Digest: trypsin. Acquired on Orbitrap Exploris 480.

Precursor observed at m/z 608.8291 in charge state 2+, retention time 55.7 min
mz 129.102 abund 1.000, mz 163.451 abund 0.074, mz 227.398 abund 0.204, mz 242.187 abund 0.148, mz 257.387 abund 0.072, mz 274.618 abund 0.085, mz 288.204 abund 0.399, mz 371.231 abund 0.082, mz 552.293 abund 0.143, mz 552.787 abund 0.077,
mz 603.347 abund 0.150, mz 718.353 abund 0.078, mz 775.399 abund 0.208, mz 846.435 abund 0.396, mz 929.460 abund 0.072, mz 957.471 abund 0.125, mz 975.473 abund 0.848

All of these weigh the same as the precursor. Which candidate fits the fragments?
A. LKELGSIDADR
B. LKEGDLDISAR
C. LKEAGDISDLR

Answer: C

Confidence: 99%
Fragment annotation: 288.204 is y(2) +LR | 603.347 is y(5) +ISD | 775.399 is y(7) +GD | 846.435 is y(8) +A | 975.473 is y(9) +E | 552.293 is y(10)(2+) +K | 242.187 is b(2) +LK | 371.231 is b(3) +E | 929.460 is b(9) | 957.471 is y(9)-H2O